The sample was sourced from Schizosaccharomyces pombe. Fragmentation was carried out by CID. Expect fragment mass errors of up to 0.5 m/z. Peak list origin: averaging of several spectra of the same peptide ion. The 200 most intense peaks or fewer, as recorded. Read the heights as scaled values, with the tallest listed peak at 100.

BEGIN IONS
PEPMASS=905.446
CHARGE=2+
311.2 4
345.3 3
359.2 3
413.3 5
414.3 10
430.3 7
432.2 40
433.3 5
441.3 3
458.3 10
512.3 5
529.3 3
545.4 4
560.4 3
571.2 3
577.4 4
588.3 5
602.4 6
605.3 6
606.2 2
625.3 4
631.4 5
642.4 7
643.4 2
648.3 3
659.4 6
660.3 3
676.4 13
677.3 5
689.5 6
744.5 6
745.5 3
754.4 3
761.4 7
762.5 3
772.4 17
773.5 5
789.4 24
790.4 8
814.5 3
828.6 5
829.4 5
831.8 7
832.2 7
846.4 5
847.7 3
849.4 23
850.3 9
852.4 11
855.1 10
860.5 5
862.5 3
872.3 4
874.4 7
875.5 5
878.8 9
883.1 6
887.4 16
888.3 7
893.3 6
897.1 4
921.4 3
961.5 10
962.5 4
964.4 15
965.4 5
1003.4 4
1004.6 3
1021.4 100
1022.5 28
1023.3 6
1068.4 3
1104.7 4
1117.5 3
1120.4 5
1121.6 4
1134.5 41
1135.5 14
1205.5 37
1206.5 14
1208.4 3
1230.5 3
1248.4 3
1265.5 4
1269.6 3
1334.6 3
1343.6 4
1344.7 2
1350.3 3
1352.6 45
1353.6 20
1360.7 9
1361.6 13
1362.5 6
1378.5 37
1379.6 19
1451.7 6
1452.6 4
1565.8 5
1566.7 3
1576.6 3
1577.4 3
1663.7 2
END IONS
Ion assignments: 359.2 is b3; 430.3 is a4; 432.2 is y4; 433.3 is y4 13C; 441.3 is b4-NH3; 458.3 is b4; 545.4 is y5; 588.3 is b5-NH3; 602.4 is y6; 605.3 is b5; 606.2 is b5 13C; 648.3 is a6; 659.4 is b6-NH3; 660.3 is b6-NH3 13C; 676.4 is b6; 677.3 is b6 13C; 761.4 is a7; 772.4 is b7-NH3; 773.5 is b7-NH3 13C; 789.4 is b7; 790.4 is b7 13C; 829.4 is b8-NH3; 846.4 is b8; 849.4 is y8; 850.3 is y8 13C; 961.5 is b9; 962.5 is b9 13C; 964.4 is y9; 965.4 is y9 13C; 1003.4 is y10-H2O; 1004.6 is y10-H2O 13C; 1021.4 is y10; 1022.5 is y10 13C; 1117.5 is y11-NH3; 1134.5 is y11; 1135.5 is y11 13C; 1205.5 is y12; 1206.5 is y12 13C; 1248.4 is b12-NH3; 1265.5 is b12; 1334.6 is y13-H2O; 1352.6 is y13; 1353.6 is y13 13C; 1360.7 is b13-H2O; 1361.6 is b13-NH3; 1362.5 is b13-NH3 13C; 1378.5 is b13; 1379.6 is b13 13C; 1451.7 is y14; 1452.6 is y14 13C; 1565.8 is y15; 1566.7 is y15 13C; 1663.7 is b16
Best hit: FPNVFAIGDC[Carbamidomethyl]SGLPTSK
Probability: 99%
Competing matches: none in contention
Molecular formula: C81H124N20O25S
Calculated mass: 1808.8767 Da
Cleavages seen: 12 of 16